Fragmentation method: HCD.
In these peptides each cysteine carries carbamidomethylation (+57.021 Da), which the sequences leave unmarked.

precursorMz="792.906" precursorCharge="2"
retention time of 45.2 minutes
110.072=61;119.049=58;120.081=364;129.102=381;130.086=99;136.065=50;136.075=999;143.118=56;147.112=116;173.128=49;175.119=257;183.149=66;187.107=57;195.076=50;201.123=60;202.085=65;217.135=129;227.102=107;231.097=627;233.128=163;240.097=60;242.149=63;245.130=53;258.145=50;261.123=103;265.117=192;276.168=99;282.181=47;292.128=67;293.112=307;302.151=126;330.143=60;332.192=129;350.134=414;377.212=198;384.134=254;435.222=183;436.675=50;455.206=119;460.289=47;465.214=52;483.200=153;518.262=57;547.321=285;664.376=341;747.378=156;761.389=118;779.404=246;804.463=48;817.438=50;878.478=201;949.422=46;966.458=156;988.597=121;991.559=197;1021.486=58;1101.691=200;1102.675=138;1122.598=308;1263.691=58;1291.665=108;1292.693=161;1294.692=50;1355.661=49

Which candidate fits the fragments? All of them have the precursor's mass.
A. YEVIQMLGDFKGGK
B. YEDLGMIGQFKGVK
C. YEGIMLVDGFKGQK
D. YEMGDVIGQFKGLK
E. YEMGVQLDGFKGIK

C.

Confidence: almost certain
Identified fragments: imm Y = 136.08, b3 = 350.13, y1-H2O = 129.10, imm F = 120.08, y6 = 664.38, y10 = 1122.60, b2 = 293.11, y7 = 779.40, y8 = 878.48, y9 = 991.56, a2 = 265.12, y12 = 1292.69, y3 = 332.19, IM-CO internal = 217.14, GIM internal = 302.15, y7-H2O = 761.39, y1 = 147.11, y1-NH3 = 130.09, FK internal = 276.17, IM internal = 245.13, y2-NH3 = 258.15, y4 = 460.29